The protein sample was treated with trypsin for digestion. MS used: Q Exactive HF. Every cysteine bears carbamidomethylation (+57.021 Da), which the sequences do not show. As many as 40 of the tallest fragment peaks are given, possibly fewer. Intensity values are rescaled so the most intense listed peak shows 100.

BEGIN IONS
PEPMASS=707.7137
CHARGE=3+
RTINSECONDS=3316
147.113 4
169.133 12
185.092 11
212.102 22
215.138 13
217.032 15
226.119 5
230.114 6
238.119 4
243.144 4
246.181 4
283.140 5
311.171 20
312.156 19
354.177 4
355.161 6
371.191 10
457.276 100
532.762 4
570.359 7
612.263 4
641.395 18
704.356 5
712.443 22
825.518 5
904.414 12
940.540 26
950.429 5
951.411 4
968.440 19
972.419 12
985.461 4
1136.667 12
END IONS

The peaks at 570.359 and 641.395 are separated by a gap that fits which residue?
The gap equals 71.036 and corresponds to alanine (A), which has a residue mass of 71.037.

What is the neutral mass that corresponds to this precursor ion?
From (m/z − 1.00728) × 3 we get 2120.119 Da.

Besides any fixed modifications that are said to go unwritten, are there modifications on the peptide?
Modifications to report: none.

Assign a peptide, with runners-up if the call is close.
QTAAQENKNPVDLAAIPNVK
Estimated probability: 0.99

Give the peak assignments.
m/z 147.11: y1+
m/z 212.10: b2-H2O+
m/z 230.11: b2+
m/z 243.14: internal NK
m/z 246.18: y2+
m/z 283.14: b3-H2O+
m/z 311.17: internal NPV
m/z 312.16: internal PVD
m/z 354.18: b4-H2O+
m/z 355.16: b4-NH3+
m/z 371.19: internal DLAA
m/z 457.28: y4+
m/z 532.76: b10-H2O++
m/z 570.36: y5+
m/z 612.26: b6-NH3+
m/z 641.40: y6+
m/z 712.44: y7+
m/z 825.52: y8+
m/z 940.54: y9+
m/z 968.44: b9-NH3+
m/z 985.46: b9+
m/z 1136.67: y11+

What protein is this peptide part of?
Glucosyltransferase-S (gtfD, P49331), residues 156 to 175.

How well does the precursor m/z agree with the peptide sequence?
Taking 707.7148 as the calculated m/z, the error equals -1.6 ppm.

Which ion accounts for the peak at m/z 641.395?
m/z 641.395: y6+, the last 6 residues (AIPNVK), charge 1+.